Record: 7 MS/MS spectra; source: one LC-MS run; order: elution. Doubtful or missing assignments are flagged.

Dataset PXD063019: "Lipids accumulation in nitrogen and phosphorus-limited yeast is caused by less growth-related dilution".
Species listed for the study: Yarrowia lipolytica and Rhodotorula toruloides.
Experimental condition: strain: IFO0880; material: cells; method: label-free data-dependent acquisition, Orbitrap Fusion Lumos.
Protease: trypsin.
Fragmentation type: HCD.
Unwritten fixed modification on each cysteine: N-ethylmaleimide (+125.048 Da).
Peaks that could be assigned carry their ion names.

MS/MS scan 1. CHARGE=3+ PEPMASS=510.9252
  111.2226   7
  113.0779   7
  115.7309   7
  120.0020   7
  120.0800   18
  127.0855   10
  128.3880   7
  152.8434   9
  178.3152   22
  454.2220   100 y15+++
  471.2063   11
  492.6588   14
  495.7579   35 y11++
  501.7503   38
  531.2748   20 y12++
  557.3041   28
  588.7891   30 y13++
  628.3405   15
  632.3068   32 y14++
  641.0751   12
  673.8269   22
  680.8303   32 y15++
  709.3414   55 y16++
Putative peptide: LGPSDAGTSTGAGAGRR (fairly high, 90%)

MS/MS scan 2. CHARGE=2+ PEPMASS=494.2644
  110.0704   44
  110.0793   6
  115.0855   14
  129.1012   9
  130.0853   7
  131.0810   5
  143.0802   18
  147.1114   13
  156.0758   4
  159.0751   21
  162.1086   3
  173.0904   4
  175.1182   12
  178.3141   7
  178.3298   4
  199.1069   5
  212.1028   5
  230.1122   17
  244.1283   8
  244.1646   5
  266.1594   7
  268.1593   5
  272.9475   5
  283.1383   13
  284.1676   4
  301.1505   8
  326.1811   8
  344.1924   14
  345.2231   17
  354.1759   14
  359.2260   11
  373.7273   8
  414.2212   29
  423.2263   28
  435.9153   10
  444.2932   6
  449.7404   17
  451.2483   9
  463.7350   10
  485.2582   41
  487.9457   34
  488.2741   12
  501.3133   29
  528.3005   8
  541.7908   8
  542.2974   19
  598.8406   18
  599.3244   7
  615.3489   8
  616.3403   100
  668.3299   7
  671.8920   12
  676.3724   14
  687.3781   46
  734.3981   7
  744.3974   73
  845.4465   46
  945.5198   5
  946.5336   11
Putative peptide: unknown

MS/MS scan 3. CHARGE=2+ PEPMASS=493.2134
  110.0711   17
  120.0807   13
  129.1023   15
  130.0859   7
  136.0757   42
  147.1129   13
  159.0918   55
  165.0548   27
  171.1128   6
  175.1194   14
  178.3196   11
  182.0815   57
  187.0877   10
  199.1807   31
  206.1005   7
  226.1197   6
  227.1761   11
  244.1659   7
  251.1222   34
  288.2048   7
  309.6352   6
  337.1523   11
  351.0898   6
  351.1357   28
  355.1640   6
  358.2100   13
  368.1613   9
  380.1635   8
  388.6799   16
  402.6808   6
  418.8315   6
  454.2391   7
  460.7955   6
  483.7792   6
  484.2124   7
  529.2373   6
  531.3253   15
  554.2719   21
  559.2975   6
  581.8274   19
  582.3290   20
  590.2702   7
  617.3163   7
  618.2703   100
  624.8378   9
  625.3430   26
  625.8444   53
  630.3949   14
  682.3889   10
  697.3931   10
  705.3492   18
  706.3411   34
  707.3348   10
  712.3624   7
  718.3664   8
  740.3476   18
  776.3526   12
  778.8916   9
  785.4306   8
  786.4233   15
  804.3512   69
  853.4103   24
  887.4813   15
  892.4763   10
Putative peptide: no reliable match

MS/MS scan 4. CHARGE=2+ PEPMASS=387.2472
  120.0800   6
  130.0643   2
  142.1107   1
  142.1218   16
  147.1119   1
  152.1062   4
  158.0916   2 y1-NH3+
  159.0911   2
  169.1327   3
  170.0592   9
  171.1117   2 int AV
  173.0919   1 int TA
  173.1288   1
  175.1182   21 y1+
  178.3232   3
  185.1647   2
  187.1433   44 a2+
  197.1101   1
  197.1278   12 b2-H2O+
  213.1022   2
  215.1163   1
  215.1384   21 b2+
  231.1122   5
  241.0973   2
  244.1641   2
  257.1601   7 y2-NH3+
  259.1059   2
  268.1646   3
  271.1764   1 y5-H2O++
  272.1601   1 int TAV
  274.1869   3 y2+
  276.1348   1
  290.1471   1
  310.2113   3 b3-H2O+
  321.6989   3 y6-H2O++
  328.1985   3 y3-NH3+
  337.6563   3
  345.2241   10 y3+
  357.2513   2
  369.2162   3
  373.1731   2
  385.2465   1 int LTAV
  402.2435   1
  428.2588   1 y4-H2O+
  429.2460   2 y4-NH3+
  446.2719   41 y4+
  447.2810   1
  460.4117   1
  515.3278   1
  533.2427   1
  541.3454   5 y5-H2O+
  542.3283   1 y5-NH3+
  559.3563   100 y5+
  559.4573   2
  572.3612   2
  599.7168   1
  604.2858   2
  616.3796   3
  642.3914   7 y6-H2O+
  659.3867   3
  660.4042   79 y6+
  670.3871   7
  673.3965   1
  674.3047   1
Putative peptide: ITLTAVR (high, 98%)

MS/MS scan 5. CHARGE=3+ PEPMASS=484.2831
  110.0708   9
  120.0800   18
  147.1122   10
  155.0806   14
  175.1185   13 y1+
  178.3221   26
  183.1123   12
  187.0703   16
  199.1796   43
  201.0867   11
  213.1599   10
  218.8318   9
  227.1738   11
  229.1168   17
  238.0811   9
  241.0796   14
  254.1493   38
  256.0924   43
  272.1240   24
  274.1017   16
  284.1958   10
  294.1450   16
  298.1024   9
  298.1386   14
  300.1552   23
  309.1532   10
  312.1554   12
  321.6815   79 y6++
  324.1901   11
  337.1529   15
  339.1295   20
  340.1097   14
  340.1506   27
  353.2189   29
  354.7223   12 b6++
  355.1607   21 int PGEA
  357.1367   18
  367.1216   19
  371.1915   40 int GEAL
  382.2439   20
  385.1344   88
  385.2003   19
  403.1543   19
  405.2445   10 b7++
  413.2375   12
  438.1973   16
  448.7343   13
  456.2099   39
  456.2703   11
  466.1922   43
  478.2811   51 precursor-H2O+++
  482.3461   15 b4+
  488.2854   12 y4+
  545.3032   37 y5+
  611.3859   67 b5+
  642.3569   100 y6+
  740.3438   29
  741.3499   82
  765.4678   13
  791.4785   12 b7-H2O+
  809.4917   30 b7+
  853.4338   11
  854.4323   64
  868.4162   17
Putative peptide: LRVLEPTPGEALR (fairly high, 95%)

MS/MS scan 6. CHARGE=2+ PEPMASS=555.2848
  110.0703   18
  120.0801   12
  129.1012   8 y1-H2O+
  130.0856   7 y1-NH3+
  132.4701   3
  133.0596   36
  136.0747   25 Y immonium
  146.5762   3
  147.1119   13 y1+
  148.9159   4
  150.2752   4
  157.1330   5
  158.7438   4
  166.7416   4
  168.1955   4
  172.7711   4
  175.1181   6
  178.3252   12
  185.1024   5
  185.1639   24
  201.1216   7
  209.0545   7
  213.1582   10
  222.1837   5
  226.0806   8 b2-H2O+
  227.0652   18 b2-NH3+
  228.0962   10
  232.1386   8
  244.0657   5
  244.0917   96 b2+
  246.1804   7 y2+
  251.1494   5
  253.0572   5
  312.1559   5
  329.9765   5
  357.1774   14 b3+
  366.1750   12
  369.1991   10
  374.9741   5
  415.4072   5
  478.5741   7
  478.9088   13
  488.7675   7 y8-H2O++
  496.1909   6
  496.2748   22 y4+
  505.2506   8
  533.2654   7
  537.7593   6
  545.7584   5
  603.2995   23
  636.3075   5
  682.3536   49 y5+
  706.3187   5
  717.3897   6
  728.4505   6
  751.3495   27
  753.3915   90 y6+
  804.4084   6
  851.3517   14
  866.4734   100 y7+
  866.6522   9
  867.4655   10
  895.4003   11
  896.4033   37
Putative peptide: DQLAWSYVK (high, 98%)

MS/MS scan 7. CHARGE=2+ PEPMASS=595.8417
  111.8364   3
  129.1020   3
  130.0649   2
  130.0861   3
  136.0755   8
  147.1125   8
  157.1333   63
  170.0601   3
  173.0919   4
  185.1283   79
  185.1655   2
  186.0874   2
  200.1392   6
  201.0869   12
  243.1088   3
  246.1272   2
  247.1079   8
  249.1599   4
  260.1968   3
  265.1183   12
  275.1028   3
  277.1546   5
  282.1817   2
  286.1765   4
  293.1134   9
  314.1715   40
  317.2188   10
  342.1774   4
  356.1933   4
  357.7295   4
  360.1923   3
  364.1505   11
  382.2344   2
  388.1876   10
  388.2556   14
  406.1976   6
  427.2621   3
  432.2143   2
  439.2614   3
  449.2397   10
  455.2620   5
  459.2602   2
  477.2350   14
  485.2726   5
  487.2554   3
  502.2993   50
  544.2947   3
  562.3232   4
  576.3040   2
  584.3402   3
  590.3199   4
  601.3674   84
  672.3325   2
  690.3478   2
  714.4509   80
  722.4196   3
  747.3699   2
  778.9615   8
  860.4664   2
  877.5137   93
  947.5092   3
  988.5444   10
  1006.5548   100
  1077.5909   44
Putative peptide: no peptide assigned